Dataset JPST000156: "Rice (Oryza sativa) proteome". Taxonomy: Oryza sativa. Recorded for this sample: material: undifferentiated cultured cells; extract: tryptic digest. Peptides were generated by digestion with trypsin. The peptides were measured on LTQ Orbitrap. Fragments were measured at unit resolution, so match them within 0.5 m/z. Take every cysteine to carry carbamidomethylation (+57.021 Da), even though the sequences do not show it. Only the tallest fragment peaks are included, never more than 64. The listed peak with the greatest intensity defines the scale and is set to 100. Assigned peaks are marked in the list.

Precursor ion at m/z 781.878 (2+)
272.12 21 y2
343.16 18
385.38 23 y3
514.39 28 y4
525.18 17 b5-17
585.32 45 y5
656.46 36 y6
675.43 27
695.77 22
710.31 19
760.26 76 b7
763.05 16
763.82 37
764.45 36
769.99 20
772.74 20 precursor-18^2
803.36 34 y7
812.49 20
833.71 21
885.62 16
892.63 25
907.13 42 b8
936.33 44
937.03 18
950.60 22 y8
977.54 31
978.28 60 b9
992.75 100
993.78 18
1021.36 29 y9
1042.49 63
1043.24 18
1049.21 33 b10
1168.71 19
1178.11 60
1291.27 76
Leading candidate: (pyro)-QSDVEAFFAAELPR - almost certain
Chemical formula: C71H103N17O23 | Share of listed intensity explained: 40% | Protein match: Probable GDP-L-fucose synthase 1 (Os06g0652400, Q67WR2) | Position in protein: 59-72